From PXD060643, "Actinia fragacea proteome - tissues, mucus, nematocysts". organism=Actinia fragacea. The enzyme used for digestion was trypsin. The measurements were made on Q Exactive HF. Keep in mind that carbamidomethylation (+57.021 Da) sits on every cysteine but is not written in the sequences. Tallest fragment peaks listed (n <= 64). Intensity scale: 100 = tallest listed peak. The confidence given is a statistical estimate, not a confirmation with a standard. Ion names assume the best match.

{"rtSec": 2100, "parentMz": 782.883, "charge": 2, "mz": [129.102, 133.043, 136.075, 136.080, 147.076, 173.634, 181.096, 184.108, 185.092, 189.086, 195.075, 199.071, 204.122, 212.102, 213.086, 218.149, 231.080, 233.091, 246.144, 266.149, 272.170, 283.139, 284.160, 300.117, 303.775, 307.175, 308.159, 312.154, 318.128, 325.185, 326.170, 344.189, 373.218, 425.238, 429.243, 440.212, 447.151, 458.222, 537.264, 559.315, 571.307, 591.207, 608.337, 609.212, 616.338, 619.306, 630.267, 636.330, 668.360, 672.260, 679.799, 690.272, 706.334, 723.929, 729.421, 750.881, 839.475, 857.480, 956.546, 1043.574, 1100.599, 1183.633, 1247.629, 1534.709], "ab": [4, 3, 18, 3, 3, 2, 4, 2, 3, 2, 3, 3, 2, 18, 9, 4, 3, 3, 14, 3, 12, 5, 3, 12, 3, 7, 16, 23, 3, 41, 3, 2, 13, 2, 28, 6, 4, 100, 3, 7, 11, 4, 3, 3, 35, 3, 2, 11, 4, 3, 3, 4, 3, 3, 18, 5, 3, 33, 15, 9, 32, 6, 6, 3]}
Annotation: a2 189.086, b2-H2O 199.071, y2 272.170, b3-H2O 300.117, b3 318.128, y3 373.218, y8++ 429.243, b4-H2O 447.151, y5 559.315, b6-H2O 591.207, b6 609.212, y6 616.338, b7-H2O 690.272, y7 729.421, precursor-CH4SO++ 750.881, y8-H2O 839.475, y8 857.480, y9 956.546, y10 1043.574, y11 1100.599, y12-CH4SO 1183.633, y12 1247.629
Putative peptide: DTTM(+15.99)GSVQIGSVTPR
Certainty: 0.99
Modified residues: oxidation on M4
Monoisotopic mass: 1563.7563 Da
Matched intensity: 42%
Backbone bonds with an ion: 10 of 14
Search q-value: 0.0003
Source protein: Tauropine dehydrogenase-like (LOC116298753, A0A6P8I762)
Protein positions: 168-182
Neutral mass: 1563.751 Da
Stretches of unproven order: D1-T3, S11-V12, P14-R15